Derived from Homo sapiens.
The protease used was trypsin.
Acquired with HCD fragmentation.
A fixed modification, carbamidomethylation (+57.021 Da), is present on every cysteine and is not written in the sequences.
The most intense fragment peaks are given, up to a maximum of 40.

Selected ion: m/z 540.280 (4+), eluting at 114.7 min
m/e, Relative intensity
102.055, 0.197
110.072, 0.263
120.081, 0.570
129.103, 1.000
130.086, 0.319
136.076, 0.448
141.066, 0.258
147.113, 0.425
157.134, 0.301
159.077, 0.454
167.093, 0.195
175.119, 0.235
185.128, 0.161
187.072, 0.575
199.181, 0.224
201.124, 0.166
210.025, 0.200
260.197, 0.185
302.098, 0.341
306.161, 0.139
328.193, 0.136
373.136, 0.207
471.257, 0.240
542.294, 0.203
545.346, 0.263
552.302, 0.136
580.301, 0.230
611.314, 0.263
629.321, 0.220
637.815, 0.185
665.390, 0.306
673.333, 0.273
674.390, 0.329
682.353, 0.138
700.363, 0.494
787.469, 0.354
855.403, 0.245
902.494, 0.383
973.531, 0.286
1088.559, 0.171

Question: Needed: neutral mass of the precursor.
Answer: The value is 2157.091 Da, the product of (m/z − 1.00728) and 4.

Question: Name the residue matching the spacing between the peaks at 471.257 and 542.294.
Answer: With a residue mass of 71.037, alanine (A) matches the gap of 71.037.

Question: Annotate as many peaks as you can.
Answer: 147.113 y_1 +K; 260.197 y_2 +L; 545.346 y_4 +ER; 674.390 y_5 +E; 787.469 y_6 +L; 902.494 y_7 +D; 973.531 y_8 +A; 1088.559 y_9 +D; 580.301 y_10²⁺ +A; 637.815 y_11²⁺ +D; 673.333 y_12²⁺ +A; 471.257 b_5; 542.294 b_6 +A; 629.321 b_7 +S; 700.363 b_8 +A; 129.103 y_1-H2O; 130.086 y_1-NH3; 611.314 b_7-H2O; 306.161 b_7-H2O²⁺; 682.353 b_8-H2O; 141.066 AS-H2O internal; 157.134 AL-CO internal; 159.077 AS internal; 185.128 AL internal; 187.072 AD internal; 302.098 DAD internal; 373.136 ADAD internal; 102.055 imm. E

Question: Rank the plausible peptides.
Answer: KAEAAASALADADADLEERLK
Confidence: high

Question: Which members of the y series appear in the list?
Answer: y1, y2, y4, y5, y6, y7, y8, y9, y10, y11 and y12.

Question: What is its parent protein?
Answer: Charged multivesicular body protein 2a (CHMP2A, O43633), residues 197 to 217.

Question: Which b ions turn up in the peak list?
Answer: b5, b6, b7 and b8.

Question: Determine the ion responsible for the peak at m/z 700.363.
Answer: The ion b_8 gives the peak at m/z 700.363; it corresponds to the first 8 residues (KAEAAASA), charge 1+.